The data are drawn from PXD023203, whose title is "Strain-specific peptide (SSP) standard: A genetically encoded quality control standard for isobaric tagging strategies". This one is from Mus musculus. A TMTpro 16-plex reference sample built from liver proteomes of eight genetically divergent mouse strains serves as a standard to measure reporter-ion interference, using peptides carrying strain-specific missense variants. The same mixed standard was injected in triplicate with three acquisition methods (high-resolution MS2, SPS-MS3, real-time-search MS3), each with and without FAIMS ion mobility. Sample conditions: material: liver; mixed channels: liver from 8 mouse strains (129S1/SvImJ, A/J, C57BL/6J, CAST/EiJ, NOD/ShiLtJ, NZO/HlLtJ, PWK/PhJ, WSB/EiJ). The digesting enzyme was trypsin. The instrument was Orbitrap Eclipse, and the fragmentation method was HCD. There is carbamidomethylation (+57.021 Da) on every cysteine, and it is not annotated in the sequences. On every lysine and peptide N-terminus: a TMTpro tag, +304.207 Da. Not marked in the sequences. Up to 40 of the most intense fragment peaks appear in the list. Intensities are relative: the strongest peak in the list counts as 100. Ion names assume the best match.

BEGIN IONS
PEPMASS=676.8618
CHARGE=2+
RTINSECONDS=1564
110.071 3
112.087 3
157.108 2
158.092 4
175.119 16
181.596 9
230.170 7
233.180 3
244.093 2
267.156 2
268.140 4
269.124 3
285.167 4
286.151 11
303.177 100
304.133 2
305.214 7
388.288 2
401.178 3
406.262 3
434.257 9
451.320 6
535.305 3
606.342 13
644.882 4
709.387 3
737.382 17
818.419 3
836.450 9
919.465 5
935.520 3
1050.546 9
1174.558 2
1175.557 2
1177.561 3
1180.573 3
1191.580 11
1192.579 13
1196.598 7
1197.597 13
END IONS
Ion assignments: 175.12 = y1, 303.18 = y2, 818.42 = y7, 919.47 = y8, 434.26 = b1, 535.31 = b2, 606.34 = b3, 737.38 = b4, 836.45 = b5, 935.52 = b6, 1050.55 = b7, 157.11 = y1-H2O, 158.09 = y1-NH3, 285.17 = y2-H2O, 286.15 = y2-NH3, 401.18 = y3-NH3, 406.26 = a1, 709.39 = a4, 244.09 = int(DQ), 304.13 = int(TAM), 112.09 = immonium R-NH3, 305.21 = tag ion
Shortlist:
* ETAMVVDQR (99%)
Modifications: only the fixed ones
Calculated monoisotopic mass: 1351.7090 Da
Cleavages seen: 8 of 8
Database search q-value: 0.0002
Species: Mus musculus